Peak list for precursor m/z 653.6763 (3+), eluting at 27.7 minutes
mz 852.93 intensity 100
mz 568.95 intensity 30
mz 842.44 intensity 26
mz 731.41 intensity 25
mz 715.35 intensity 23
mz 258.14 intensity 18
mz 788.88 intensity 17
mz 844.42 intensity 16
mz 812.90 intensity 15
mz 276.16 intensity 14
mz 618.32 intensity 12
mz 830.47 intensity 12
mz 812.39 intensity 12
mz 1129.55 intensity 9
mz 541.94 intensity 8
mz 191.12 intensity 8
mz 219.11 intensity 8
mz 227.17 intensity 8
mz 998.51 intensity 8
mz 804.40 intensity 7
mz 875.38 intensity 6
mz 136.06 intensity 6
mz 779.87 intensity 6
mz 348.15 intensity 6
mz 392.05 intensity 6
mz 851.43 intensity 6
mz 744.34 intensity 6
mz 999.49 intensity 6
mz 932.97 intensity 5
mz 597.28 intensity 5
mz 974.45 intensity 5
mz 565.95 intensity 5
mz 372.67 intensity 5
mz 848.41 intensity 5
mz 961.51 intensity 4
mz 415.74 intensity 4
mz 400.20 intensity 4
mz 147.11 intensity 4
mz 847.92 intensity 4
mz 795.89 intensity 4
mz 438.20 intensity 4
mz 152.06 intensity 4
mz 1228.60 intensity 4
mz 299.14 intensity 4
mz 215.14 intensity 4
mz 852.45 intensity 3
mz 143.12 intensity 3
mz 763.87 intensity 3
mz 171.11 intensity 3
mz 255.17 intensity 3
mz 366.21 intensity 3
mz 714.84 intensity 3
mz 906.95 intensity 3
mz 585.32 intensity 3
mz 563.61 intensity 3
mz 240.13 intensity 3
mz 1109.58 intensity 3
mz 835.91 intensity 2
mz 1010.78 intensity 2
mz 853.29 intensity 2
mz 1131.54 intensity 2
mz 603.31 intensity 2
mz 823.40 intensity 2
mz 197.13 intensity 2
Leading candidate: [Formyl]-LIPNNRDFMVLARDEK [fairly confident, 85%]
Formula: C85H139N25O26S
Calculated mass: 1958.0044 Da
Error: +1.4 ppm
Matched intensity: 60%
Protein: Acetylornithine aminotransferase 2 (argD2, Q9A652)
Precursor neutral mass: 1958.007 Da
Ion assignments:
- y1, 147.11
- a2, 227.17
- b2, 255.17
- y2-H2O, 258.14
- y2, 276.16
- y6^2, 366.21
- y7^2, 415.74
- y14^3, 568.95
- y5, 618.32
- y6, 731.41
- int(PNNRDF), 744.34
- y13-NH3^2, 795.89
- y13^2, 804.40
- y7, 830.47
- b14^2, 842.44
- y14-NH3^2, 844.42
- b7, 851.43
- y14^2, 852.93
- b15^2, 906.95
- y8, 961.51
- b8, 998.51
- b9, 1129.55
- b10, 1228.60

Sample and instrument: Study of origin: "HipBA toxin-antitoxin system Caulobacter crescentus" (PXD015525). The sample originates from Caulobacter vibrioides NA1000. Experimental condition: strain: NA1000; material: cells; genotype: wild type; time: exponential phase; medium: PYE; extract: SCX fraction, IMAC phosphopeptide enrichment. The sample was digested using trypsin. Precursors were fragmented using HCD; instrument: Q Exactive.